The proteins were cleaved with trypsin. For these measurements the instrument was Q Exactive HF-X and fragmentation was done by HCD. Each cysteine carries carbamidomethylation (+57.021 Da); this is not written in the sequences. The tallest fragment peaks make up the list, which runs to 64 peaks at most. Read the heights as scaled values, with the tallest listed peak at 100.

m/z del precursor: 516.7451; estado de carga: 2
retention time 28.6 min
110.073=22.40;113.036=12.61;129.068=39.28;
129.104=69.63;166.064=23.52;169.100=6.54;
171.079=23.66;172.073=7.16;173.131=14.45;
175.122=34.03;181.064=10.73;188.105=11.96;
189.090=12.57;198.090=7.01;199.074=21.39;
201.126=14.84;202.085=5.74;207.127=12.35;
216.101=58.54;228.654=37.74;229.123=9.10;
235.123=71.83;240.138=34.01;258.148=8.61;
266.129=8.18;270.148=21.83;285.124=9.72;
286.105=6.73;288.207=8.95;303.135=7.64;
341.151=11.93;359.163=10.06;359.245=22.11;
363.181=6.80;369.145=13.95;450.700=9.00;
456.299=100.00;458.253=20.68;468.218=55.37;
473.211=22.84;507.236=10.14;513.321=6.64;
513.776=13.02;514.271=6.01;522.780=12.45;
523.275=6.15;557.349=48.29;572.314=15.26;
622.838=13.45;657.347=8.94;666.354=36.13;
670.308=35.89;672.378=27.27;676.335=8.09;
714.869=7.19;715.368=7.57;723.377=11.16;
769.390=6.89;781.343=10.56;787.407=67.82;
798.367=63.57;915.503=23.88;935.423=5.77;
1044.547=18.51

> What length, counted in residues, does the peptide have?
Number of residues: 9.

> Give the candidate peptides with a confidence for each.
PHQYSGGMR, high

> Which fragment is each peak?
110.073 → immonium H
175.122 → y1
202.085 → SGG internal
207.127 → a2
235.123 → b2
363.181 → b3
468.218 → y8++
507.236 → y5
670.308 → b6
781.343 → y7-NH3
798.367 → y7
935.423 → y8

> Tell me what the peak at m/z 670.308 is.
m/z 670.308 corresponds to b6, i.e. the first 6 residues (PHQYSG), charge 1+.

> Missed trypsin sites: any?
No, none.